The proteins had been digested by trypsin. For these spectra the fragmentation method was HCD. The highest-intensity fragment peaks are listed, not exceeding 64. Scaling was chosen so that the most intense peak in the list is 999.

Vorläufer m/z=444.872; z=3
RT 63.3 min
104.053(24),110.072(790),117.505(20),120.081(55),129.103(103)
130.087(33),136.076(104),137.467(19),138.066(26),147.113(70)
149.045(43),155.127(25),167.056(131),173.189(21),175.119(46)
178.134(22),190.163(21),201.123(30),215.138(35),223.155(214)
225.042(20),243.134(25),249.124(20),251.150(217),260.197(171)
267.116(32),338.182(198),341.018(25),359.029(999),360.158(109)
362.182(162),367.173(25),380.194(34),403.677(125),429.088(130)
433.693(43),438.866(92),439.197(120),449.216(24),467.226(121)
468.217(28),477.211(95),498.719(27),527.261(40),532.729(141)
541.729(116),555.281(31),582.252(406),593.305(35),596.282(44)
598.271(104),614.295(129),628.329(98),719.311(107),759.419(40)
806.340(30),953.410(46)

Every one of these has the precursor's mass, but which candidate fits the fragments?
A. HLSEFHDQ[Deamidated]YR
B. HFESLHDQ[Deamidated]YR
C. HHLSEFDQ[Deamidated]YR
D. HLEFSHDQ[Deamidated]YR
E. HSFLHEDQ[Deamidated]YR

D = HLEFSHDQ[Deamidated]YR. Series b and y, matched ions: 11 for A, 9 for B, 7 for C, 17 for D and 7 for E.

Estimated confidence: confident
Matched peaks:
175.119  y1+
338.182  y2+
467.226  y3+
582.252  y4+
719.311  y5+
360.158  y5++
806.340  y6+
403.677  y6++
953.410  y7+
477.211  y7++
541.729  y8++
598.271  y9++
251.150  b2+
380.194  b3+
527.261  b4+
614.295  b5+
433.693  b7++
449.216  y3-H2O+
532.729  y8-H2O++
362.182  b3-H2O+
596.282  b5-H2O+
367.173  b6-H2O++
223.155  a2+
438.866  prec-H2O+++
439.197  prec-NH3+++
215.138  int. LE-CO
243.134  int. LE
110.072  imm(H)
120.081  imm(F)
136.076  imm(Y)